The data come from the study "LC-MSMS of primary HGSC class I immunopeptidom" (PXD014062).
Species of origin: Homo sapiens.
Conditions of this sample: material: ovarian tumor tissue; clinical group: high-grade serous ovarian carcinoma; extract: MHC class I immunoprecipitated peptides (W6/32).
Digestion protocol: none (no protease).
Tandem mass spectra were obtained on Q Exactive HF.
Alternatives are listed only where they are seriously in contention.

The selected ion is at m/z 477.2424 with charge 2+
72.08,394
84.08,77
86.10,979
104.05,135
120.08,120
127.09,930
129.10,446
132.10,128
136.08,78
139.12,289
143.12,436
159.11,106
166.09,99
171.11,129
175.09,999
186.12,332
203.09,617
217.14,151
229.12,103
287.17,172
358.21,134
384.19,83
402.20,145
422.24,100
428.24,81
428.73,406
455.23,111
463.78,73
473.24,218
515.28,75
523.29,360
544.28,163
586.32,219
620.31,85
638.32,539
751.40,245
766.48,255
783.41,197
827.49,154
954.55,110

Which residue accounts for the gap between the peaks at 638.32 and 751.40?
gap=113.08; residue=leucine or isoleucine (L/I); residue mass=113.08

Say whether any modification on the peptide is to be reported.
The answer is no.

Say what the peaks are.
- 175.09: a2
- 86.10: immonium L/I
- 203.09: b2
- 638.32: y6
- 523.29: y5
- 186.12: GK internal
- 751.40: y7
- 287.17: TGK internal
- 402.20: DTGK internal
- 104.05: immonium M
- 358.21: TGKA internal
- 120.08: immonium F
- 229.12: ID internal
- 422.24: y4
- 166.09: y1
- 620.31: y6-H2O
- 84.08: immonium K-NH3

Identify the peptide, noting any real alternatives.
#1 AMIDTGKAF [confident]

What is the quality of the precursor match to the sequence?
The calculated m/z equals 477.2417; accordingly, the error equals +1.5 ppm.

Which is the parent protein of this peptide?
Arf-GAP with coiled-coil, ANK repeat and PH domain-containing protein 2 (ACAP2, Q15057), residues 44 to 52.